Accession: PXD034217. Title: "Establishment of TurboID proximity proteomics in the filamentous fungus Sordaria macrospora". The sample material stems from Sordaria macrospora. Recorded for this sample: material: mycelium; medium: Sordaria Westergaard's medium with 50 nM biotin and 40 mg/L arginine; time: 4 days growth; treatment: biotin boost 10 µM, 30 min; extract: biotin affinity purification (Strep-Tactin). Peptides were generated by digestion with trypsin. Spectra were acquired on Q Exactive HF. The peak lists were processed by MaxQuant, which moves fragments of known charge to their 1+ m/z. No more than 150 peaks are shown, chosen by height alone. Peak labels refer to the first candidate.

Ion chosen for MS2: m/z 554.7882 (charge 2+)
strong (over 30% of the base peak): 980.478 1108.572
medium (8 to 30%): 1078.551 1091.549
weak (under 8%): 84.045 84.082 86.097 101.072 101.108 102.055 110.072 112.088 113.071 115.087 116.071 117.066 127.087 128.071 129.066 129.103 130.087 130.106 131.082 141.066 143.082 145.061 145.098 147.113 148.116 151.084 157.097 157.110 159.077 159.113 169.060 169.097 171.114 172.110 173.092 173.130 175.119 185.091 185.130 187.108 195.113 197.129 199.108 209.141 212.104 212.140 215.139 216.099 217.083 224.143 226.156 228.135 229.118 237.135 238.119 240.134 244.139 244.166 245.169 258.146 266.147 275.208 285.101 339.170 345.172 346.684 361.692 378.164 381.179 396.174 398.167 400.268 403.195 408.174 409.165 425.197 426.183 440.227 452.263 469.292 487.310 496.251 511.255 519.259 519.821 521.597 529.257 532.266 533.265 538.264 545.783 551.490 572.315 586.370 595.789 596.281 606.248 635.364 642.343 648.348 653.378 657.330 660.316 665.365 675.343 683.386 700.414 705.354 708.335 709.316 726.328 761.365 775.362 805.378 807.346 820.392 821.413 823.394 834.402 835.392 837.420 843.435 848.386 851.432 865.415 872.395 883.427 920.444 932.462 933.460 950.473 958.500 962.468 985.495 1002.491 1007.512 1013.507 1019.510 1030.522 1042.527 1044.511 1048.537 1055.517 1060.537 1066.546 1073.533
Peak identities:
* 147.113 = y1
* 244.166 = y2
* 400.268 = y3
* 586.370 = y5
* 700.414 = y6
* 851.432 = y7
* 159.077 = b2
* 258.146 = b3
* 409.165 = b4
* 709.316 = b7
* 865.415 = b8
* 962.468 = b9
* 129.103 = y1-H2O
* 130.087 = y1-NH3
* 226.156 = y2-H2O
* 469.292 = y4-H2O
* 683.386 = y6-NH3
* 834.402 = y7-NH3
* 1019.510 = y9-H2O
* 141.066 = b2-H2O
* 240.134 = b3-H2O
* 848.386 = b8-NH3
* 131.082 = a2
* 837.420 = a8
* 545.783 = prec-H2O++
* 1108.572 = prec
* 84.082 = imm K-NH3
* 101.108 = imm K
* 112.088 = imm R-NH3
* 130.106 = y1-H2O M+1
* 148.116 = y1 M+1
* 245.169 = y2 M+1
Ranked matches: {"ASVENVSRPK with a sodium ion in place of a proton (+21.982 Da) (unlocalised)": "low, 40%", "something unlisted": "low, 60%"}
Neutral mass: 1107.562 Da